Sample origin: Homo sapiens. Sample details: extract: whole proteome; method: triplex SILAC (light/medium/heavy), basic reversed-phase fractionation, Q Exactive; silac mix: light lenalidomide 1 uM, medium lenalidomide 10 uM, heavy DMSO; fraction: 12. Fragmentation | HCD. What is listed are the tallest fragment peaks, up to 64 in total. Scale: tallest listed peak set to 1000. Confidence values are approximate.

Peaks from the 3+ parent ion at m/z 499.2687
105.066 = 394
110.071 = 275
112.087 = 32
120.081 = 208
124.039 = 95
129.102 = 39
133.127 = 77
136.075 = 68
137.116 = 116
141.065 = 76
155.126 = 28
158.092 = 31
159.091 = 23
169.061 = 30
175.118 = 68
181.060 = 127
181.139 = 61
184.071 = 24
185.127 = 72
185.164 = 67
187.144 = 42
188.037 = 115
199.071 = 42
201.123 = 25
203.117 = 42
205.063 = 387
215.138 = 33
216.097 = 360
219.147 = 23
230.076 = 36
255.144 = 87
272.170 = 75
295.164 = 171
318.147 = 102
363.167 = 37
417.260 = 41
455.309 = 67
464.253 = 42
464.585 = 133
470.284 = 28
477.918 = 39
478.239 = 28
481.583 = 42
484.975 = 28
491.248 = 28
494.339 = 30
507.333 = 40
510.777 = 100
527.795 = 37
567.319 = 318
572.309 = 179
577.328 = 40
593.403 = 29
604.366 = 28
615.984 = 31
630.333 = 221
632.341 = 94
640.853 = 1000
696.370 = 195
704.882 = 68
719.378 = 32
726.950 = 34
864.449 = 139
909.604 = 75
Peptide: SQFIRPHGGMLPR, probability 0.99
Elemental formula: C66H106N22O16S
Calculated mass: 1494.7878 Da
Share of listed intensity explained: 51%
Bond coverage: 8 of 12
Protein's organism: Homo sapiens
Residues the ladder does not order: P6-H7, G8-L11
Identified fragments: {"imm. H": 110.071, "imm. R-17": 112.087, "imm. F": 120.081, "y1-17": 158.092, "y1": 175.118, "b2-17": 199.071, "b2": 216.097, "y2-17": 255.144, "y2": 272.170, "b3": 363.167, "int(FIR)": 417.260, "y9^2": 510.777, "y10^2": 567.319, "y6": 630.333, "b5": 632.341, "y11^2": 640.853, "y12-17^2": 696.370, "y12^2": 704.882, "y8": 864.449}